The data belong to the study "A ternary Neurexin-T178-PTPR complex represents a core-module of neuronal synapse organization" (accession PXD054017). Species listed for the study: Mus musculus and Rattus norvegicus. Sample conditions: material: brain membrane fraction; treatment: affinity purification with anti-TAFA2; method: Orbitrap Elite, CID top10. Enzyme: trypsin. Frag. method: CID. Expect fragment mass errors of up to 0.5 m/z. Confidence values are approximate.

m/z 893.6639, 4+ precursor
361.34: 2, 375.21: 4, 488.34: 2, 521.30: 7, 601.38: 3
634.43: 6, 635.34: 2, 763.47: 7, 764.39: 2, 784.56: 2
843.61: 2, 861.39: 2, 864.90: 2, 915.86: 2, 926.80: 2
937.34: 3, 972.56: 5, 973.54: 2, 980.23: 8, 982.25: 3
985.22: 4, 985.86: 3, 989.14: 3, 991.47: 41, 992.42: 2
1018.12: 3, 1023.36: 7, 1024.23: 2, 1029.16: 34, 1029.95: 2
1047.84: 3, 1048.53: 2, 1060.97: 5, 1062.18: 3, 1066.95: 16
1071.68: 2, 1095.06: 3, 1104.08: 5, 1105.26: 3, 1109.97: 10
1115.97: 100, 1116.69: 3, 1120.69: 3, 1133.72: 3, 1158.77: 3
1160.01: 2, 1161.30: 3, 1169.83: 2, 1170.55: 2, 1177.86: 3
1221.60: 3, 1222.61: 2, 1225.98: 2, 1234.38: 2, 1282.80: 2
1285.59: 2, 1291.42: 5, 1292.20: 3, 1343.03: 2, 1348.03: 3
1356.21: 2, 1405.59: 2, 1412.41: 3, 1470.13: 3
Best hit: VQFILGTEDDDEEHLPHDLFTELDEIC[+57.0215]WR (low, 50%); else VQFILGTEDDDEEHIPHDLFTELDEIC[+57.0215]WR (low, 50%)
The I/L forms fit the peaks equally well.
Ions assigned for the leading candidate: 1115.97 is y27+++, 991.47 is y7, 1029.16 is y25+++, 1066.95 is y26+++, 1109.97 is y27-NH3+++ or y27-H2O+++, 521.30 is y3, 763.47 is y5, 634.43 is y4, 972.56 is y15++, 375.21 is b3, 601.38 is b5, 1120.69 is y8, 1221.60 is y9, 992.42 is y7 isotope, 488.34 is b4, 635.34 is y4 isotope, 764.39 is y5 isotope, 915.86 is y14++, 1222.61 is y9 isotope